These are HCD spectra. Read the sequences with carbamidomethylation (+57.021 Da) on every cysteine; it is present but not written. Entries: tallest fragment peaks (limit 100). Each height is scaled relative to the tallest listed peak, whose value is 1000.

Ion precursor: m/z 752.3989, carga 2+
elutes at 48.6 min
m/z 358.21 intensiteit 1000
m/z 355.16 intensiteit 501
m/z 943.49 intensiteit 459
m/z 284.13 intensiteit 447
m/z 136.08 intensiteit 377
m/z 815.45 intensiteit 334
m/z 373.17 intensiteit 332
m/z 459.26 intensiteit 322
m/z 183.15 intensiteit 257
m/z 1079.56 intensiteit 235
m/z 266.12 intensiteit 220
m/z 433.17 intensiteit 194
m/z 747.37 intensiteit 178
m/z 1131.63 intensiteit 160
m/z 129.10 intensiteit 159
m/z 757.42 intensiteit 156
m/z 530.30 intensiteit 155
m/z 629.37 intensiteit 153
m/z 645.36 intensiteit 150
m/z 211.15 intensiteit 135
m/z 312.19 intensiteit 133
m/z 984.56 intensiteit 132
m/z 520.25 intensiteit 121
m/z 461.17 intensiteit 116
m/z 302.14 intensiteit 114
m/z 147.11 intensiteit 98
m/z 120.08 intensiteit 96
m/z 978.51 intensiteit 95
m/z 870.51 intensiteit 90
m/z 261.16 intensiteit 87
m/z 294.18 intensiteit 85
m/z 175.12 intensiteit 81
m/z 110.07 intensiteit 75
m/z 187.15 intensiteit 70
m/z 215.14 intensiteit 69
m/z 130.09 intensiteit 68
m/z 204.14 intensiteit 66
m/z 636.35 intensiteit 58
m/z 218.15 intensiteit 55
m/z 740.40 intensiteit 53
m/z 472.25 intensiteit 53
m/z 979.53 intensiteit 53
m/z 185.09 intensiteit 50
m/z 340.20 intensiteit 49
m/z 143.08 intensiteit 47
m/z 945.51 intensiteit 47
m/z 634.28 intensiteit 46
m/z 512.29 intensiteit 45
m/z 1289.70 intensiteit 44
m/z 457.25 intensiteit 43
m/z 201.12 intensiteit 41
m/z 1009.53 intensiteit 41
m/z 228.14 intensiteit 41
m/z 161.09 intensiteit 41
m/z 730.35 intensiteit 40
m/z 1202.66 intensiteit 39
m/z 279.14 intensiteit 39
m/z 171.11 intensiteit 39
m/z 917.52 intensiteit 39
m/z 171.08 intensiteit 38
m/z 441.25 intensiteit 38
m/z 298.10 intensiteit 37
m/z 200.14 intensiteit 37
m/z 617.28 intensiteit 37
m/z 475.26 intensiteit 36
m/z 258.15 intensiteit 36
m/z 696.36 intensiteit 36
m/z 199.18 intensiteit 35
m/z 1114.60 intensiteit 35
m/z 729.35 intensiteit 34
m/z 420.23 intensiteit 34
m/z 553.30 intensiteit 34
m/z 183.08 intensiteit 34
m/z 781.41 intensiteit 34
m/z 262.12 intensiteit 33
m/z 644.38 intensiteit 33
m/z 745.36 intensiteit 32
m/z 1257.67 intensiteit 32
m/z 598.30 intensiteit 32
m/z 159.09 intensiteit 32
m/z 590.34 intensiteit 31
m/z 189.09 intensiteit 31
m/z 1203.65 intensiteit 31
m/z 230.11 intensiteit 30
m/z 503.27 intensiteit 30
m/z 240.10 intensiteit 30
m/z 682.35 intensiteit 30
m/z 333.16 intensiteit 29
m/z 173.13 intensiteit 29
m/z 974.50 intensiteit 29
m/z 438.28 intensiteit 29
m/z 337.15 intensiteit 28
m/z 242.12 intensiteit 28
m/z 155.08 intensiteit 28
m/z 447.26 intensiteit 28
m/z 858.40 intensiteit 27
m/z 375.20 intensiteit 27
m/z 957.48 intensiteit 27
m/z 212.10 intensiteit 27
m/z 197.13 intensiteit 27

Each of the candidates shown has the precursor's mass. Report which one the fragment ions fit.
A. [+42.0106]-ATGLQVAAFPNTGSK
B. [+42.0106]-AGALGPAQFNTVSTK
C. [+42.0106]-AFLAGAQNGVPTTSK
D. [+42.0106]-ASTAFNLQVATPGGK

Option D.

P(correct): 0.99
Fragment assignments: 358.21 -> y4; 355.16 -> b4-18; 284.13 -> b3-18; 373.17 -> b4; 459.26 -> y5; 747.37 -> b7; 1131.63 -> y11; 129.10 -> y1-18; 757.42 -> y8; 530.30 -> y6; 629.37 -> y7; 984.56 -> y10; 520.25 -> b5; 302.14 -> b3; 147.11 -> y1; 120.08 -> imm(F); 870.51 -> y9; 261.16 -> y3; 130.09 -> y1-17; 204.14 -> y2; 740.40 -> y8-17; 340.20 -> y4-18; 634.28 -> b6; 512.29 -> y6-18; 228.14 -> internal NL; 161.09 -> internal ST-28; 1202.66 -> y12; 171.11 -> internal VA; 171.08 -> internal ST-18; 441.25 -> y5-18; 200.14 -> internal NL-28; 1114.60 -> y11-17; 183.08 -> b2-18; 262.12 -> internal FN; 189.09 -> internal ST; 503.27 -> internal FNLQ; 333.16 -> internal AFN; 974.50 -> b9; 155.08 -> internal PG; 858.40 -> b8-17; 375.20 -> internal FNL; 957.48 -> b9-17; 212.10 -> internal PGG